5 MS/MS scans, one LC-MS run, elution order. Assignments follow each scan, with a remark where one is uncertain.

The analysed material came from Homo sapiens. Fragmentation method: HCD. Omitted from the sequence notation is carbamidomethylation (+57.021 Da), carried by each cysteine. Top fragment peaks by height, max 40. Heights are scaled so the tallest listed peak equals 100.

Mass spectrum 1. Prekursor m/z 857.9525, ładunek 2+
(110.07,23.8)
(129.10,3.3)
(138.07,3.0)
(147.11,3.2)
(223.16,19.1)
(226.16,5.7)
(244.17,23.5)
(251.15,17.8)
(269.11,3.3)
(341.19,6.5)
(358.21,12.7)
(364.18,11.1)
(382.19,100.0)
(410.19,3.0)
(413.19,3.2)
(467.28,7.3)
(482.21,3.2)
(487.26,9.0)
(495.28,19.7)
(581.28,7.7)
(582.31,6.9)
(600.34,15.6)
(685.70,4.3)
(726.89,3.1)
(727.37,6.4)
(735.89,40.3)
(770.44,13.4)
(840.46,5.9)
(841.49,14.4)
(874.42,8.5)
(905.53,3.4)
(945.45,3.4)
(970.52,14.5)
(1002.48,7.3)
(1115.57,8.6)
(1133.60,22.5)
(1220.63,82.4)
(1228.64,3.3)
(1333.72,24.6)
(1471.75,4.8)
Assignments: {"147.11": "y1 +K", "244.17": "y2 +P", "358.21": "y3 +N", "487.26": "y4 +E", "600.34": "y5 +L", "770.44": "y7 +GI", "841.49": "y8 +A", "970.52": "y9 +E", "1133.60": "y10 +Y", "1220.63": "y11 +S", "1333.72": "y12 +I", "735.89": "y13^2 +H", "382.19": "b3 +LMH", "495.28": "b4 +I", "582.31": "b5 +S", "874.42": "b7 +YE", "945.45": "b8 +A", "1002.48": "b9 +G", "1115.57": "b10 +I", "1228.64": "b11 +L", "1471.75": "b13 +EN", "129.10": "y1-H2O", "226.16": "y2-H2O", "341.19": "y3-NH3", "726.89": "y13-H2O^2", "364.18": "b3-H2O", "727.37": "b6-H2O", "467.28": "a4", "223.16": "internal HI-CO", "251.15": "internal HI", "269.11": "internal MH", "110.07": "imm(H)"}
Call: LMHISYEAGILENPK (99%)
PTMs: none

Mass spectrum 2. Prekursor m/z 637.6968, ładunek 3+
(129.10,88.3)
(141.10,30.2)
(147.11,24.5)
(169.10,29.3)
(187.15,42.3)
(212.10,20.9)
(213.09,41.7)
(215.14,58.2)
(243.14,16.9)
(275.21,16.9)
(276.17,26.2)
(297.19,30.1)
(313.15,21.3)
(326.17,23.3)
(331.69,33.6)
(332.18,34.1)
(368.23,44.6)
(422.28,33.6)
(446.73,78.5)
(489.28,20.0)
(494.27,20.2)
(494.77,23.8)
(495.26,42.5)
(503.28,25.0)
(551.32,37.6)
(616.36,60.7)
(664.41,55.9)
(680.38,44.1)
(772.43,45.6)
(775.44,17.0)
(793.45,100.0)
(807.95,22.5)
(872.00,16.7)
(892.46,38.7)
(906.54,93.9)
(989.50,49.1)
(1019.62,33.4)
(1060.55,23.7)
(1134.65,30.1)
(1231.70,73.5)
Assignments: {"147.11": "y1 +K", "275.21": "y2 +K", "422.28": "y3 +F", "551.32": "y4 +E", "664.41": "y5 +I", "793.45": "y6 +E", "906.54": "y7 +L", "1019.62": "y8 +I", "1134.65": "y9 +D", "1231.70": "y10 +P", "616.36": "y10^2", "772.43": "y13^2 +PNT", "807.95": "y14^2 +A", "872.00": "y15^2 +K", "169.10": "b2 +PA", "297.19": "b3 +K", "368.23": "b4 +A", "680.38": "b7 +PNT", "892.46": "b9 +PD", "446.73": "b9^2", "503.28": "b10^2 +I", "129.10": "y1-H2O", "775.44": "y6-H2O", "331.69": "b7-H2O^2", "332.18": "b7-NH3^2", "494.27": "b10-H2O^2", "494.77": "b10-NH3^2", "141.10": "a2", "212.10": "internal PN", "213.09": "internal PD", "215.14": "internal LE-CO", "243.14": "internal LE", "276.17": "internal FK", "313.15": "internal PNT", "326.17": "internal PDI"}
Call: PAKAPNTPDILEIEFKK (99%)
PTMs: none

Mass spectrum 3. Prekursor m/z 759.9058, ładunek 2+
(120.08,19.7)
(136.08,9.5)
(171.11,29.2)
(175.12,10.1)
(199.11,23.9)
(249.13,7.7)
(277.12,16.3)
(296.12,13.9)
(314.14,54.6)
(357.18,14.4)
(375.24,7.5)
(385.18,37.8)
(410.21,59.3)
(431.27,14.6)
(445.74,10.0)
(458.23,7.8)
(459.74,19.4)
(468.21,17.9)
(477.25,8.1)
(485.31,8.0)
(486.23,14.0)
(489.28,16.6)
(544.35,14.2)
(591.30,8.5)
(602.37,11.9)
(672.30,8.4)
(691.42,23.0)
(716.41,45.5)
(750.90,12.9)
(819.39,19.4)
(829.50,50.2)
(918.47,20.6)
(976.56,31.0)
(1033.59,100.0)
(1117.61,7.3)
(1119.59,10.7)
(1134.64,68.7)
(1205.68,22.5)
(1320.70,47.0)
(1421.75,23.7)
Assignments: {"175.12": "y1 +R", "375.24": "y3 +SL", "489.28": "y4 +N", "602.37": "y5 +I", "716.41": "y6 +N", "829.50": "y7 +I", "976.56": "y8 +F", "1033.59": "y9 +G", "1134.64": "y10 +T", "1205.68": "y11 +A", "1320.70": "y12 +D", "1421.75": "y13 +T", "199.11": "b2 +PT", "314.14": "b3 +D", "385.18": "b4 +A", "486.23": "b5 +T", "1117.61": "y10-NH3", "296.12": "b3-H2O", "468.21": "b5-H2O", "672.30": "b7-H2O", "171.11": "a2", "357.18": "a4", "458.23": "a5", "750.90": "parent-H2O^2", "120.08": "imm(F)"}
Call: PTDATGFININSLR (99%)
PTMs: none

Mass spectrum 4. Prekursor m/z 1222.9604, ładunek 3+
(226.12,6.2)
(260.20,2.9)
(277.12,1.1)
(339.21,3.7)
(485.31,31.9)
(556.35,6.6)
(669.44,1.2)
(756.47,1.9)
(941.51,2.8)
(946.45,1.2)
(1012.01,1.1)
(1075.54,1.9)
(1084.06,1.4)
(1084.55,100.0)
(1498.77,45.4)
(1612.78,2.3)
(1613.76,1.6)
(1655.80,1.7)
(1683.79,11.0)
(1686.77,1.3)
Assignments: {"260.20": "y2 +IK", "485.31": "y4 +PQ", "556.35": "y5 +A", "669.44": "y6 +L", "756.47": "y7 +S", "1084.55": "y18^2", "1075.54": "y18-H2O^2", "226.12": "internal PQ", "277.12": "internal FE", "339.21": "internal PQI"}
Call: REGAKYVSHGATGKGNDQVRFELSCYSLAPQIK (60%)

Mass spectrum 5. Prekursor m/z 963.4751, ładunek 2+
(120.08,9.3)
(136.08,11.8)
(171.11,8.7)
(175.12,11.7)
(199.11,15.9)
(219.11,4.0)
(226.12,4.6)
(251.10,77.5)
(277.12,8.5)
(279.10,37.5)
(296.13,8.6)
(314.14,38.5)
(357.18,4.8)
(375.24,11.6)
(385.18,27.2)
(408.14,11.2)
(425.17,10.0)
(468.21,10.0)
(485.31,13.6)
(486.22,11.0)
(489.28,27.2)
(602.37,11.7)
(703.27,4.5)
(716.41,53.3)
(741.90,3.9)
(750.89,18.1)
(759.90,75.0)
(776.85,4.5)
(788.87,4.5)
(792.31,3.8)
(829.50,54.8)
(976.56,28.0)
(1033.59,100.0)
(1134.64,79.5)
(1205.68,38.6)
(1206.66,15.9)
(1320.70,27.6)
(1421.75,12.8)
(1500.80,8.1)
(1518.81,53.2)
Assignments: {"175.12": "y1 +R", "375.24": "y3 +SL", "489.28": "y4 +N", "602.37": "y5 +I", "716.41": "y6 +N", "829.50": "y7 +I", "976.56": "y8 +F", "1033.59": "y9 +G", "1134.64": "y10 +T", "1205.68": "y11 +A", "1320.70": "y12 +D", "1421.75": "y13 +T", "1518.81": "y14 +P", "759.90": "y14^2", "279.10": "b2 +DY", "408.14": "b3 +E", "792.31": "b7", "1500.80": "y14-H2O", "750.89": "y14-H2O^2", "251.10": "a2", "171.11": "internal PT-CO", "199.11": "internal PT", "296.13": "internal PTD-H2O", "314.14": "internal PTD", "385.18": "internal PTDA", "486.22": "internal PTDAT", "120.08": "imm(F)", "136.08": "imm(Y)"}
Call: DYEPTDATGFININSLR (99%)
PTMs: none